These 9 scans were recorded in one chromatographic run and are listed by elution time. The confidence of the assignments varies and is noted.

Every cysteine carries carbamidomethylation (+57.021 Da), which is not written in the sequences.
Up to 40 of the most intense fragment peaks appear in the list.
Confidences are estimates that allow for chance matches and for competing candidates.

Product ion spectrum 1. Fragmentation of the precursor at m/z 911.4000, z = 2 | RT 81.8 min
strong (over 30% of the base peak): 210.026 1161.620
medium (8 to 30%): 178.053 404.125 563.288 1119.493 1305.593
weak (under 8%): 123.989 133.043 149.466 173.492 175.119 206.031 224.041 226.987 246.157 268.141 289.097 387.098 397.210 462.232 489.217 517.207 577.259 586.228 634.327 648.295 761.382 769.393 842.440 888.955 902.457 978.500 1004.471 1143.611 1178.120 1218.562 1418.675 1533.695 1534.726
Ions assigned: 175.119 y1, 246.157 y2, 462.232 y4, 577.259 y5, 648.295 y6, 761.382 y7, 1004.471 y9, 1119.493 y10, 1218.562 y11, 1305.593 y12, 1418.675 y13, 1533.695 y14, 289.097 b2, 404.125 b3, 517.207 b4, 387.098 b3-NH3, 586.228 b5-H2O, 133.043 a1, 489.217 a4
Candidate: CQDLSVN[+0.9840]QDLADTDAR, 0.99

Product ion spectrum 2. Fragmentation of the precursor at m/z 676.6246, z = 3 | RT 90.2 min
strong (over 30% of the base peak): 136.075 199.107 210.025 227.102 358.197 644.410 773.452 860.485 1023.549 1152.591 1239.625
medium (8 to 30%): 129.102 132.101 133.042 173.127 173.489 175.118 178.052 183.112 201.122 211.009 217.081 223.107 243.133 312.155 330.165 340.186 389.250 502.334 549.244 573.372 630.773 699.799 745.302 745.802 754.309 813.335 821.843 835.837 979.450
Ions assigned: 132.101 y1, 358.197 y3, 549.244 b10^2+, 630.773 b11^2+, 754.309 b13^2+, 835.837 b14^2+, 243.133 y2-H2O, 340.186 y3-H2O, 745.302 b13-H2O^2+, 133.042 imm C(cam), 136.075 imm Y, 745.802 b13-H2O^2+ isotope
Candidate: NNKN[+0.9840]HCGIASYCSYPEI, 0.50 / N[+0.9840]NKNHCGIASYCSYPEI, 0.20 / NN[+0.9840]KNHCGIASYCSYPEI, 0.15 / anything else, 0.15
The peaks do not settle the modification site.

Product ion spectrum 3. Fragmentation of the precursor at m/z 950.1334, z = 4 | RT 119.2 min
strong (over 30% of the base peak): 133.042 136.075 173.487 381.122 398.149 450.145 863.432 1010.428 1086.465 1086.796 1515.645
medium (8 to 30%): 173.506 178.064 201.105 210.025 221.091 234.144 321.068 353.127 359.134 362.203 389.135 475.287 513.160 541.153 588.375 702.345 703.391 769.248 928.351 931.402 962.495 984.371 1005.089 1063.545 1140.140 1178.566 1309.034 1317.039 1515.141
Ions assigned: 234.144 y2, 362.203 y3, 475.287 y4, 588.375 y5, 703.391 y6, 863.432 y7, 962.495 y8, 1063.545 y9, 1178.566 y10, 702.345 y12^2+, 1317.039 y21^2+, 1515.141 y25^2+, 1010.428 y25^3+, 1086.465 y27^3+, 221.091 b2, 381.122 b3, 541.153 b4, 769.248 b6, 353.127 a3, 513.160 a4, 321.068 internal CC, 133.042 imm C(cam), 136.075 imm Y, 1086.796 y27^3+ isotope, 1515.645 y25^2+ isotope
Candidate: YGCCPMPN[+0.9840]AICCSDHLHCCPQDTVCDLIQSK, 0.90

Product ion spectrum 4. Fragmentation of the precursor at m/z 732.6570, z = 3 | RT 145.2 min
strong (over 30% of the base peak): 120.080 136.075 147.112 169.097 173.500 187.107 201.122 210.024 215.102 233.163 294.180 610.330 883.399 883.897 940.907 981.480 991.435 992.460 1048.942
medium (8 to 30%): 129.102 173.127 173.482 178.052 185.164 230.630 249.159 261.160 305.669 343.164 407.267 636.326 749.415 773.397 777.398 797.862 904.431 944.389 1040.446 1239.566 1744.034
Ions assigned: 147.112 y1, 294.180 y2, 407.267 y3, 636.326 y5, 749.415 y6, 797.862 y13^2+, 883.399 y15^2+, 940.907 y16^2+, 991.435 y17^2+, 1048.942 y18^2+, 215.102 b2, 129.102 y1-H2O, 1040.446 y18-NH3^2+, 187.107 a2, 173.127 internal IS-CO, 201.122 internal IS, 233.163 internal LF-CO, 261.160 internal LF, 120.080 imm F, 136.075 imm Y, 883.897 y15^2+ isotope
Candidate: VDTDGNGYISCNELNDLFK, carrying a sodium ion in place of a proton (+21.982 Da) at an undetermined site, 0.90

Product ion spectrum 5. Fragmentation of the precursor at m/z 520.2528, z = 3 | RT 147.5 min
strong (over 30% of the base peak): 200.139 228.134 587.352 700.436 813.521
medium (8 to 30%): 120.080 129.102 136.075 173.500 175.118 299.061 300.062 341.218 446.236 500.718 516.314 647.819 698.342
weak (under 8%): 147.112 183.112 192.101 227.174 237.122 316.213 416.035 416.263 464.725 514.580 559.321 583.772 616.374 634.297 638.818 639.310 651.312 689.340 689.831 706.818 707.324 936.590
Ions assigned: 147.112 y1, 446.236 y5, 559.321 y6, 647.819 y12^2+, 698.342 y13^2+, 129.102 y1-H2O, 638.818 y12-H2O^2+, 639.310 y12-NH3^2+, 689.340 y13-H2O^2+, 689.831 y13-NH3^2+, 237.122 a2, 514.580 precursor-NH3^3+, 136.075 imm Y
Candidate: YTLNILEDIGGGQK with a calcium ion in place of two protons (+37.947 Da) (unlocalised), 0.40 / anything else, 0.60

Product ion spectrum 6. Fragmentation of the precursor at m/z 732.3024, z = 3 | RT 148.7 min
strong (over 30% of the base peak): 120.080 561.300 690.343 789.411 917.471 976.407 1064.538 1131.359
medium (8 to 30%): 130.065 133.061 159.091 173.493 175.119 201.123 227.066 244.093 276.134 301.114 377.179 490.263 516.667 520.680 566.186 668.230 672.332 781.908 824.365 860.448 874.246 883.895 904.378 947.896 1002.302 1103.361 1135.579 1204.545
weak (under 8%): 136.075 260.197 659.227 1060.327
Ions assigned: no ion series assigned
Candidate: unassigned

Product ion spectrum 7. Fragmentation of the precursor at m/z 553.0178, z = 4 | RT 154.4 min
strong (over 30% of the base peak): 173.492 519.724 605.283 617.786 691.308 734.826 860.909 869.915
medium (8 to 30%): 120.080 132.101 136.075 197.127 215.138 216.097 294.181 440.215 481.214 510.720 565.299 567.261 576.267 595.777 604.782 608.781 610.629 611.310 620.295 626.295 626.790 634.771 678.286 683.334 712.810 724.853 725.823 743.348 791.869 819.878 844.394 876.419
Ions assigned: 132.101 y1, 743.348 y7, 844.394 y8, 691.308 y13^2+, 734.826 y14^2+, 819.878 y16^2+, 876.419 y17^2+, 725.823 y14-H2O^2+, 440.215 b4-H2O, 611.310 b6-NH3, 215.138 a2
Candidate: EISQLGISGDITLTSANHAMI and a calcium ion in place of two protons (+37.947 Da), position not fixed by the fragments, 0.40 / anything else, 0.60

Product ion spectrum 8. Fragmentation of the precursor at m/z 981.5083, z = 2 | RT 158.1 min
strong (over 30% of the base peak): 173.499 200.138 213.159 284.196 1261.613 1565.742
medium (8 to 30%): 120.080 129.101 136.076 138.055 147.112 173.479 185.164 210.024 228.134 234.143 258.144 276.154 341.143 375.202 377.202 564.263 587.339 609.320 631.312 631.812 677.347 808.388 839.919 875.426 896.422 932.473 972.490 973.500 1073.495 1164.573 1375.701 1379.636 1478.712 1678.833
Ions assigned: 147.112 y1, 276.154 y2, 377.202 y3, 587.339 y5, 1379.636 y11, 1478.712 y12, 1565.742 y13, 1678.833 y14, 839.919 y14^2+, 875.426 y15^2+, 213.159 b2, 284.196 b3, 1375.701 b12, 129.101 y1-H2O, 258.144 y2-H2O, 185.164 a2, 972.490 precursor-H2O^2+, 120.080 imm F, 136.076 imm Y
Candidate: VLALSVETEYTFPLTEK, carrying a sodium ion in place of a proton (+21.982 Da) at an undetermined site, 0.90

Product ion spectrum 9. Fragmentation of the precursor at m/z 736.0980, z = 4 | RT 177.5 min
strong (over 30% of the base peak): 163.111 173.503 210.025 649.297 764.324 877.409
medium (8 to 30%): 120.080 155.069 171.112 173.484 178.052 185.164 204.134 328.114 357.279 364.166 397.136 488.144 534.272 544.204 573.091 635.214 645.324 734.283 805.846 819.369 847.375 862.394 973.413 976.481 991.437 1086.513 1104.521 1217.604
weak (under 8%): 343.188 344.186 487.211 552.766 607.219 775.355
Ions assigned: 204.134 y2, 364.166 y3, 534.272 y5, 649.297 y6, 764.324 y7, 877.409 y8, 976.481 y9, 805.846 y14^2+, 171.112 b2, 775.355 b8, 862.394 b9, 991.437 b10, 1104.521 b11, 1217.604 b12, 1086.513 b11-H2O, 328.114 internal PDD, 488.144 internal PDDC, 635.214 internal PDDCF, 645.324 internal PFASEL, 734.283 internal PDDCFV, 120.080 imm F
Candidate: VADSSPFASELLIPDDCFVLDN[+0.9840]GLCGK via the M+1 peak, 0.90

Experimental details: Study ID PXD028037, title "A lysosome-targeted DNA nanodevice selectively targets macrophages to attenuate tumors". Taxonomy: Mus musculus. Cleaved with trypsin. These are HCD spectra acquired on Orbitrap Fusion Lumos.